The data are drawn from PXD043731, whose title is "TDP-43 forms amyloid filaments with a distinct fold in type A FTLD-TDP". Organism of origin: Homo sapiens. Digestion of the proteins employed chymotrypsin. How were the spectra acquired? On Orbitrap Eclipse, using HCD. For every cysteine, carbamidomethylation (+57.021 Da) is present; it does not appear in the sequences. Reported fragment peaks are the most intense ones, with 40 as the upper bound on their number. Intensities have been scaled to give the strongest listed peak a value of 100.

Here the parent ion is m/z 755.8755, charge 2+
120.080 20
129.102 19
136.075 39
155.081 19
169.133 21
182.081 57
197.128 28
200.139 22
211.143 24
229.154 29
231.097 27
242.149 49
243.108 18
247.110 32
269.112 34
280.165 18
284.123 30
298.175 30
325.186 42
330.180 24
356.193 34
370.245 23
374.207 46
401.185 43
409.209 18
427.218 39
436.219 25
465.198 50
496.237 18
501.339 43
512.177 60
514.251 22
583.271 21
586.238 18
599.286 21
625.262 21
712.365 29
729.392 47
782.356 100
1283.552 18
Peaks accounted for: 136.075 Y immonium | 182.081 y1 | 242.149 b2 | 269.112 y2 | 280.165 int(PVT-H2O) | 298.175 int(PVT) | 325.186 int(NPL) | 356.193 b3 | 374.207 int(PLY) | 427.218 int(PVTE) | 436.219 b4-NH3 | 514.251 int(PVTES) | 586.238 y5 | 712.365 b6-NH3 | 729.392 b6 | 782.356 y7
Candidate: IQNPLYPVTESSY (prob. 99%)
Modified residues: none
Chemical formula: C69H103N15O23
Precursor error: +0.9 ppm
Backbone bonds with an ion: 6 of 12
Protein: G-protein coupled receptor 37-like 1 (GPR37L1, O60883)
Residues: 116-128
Stretches of unproven order: I1-Q2, P4-Y6, P7-V8, T9-S11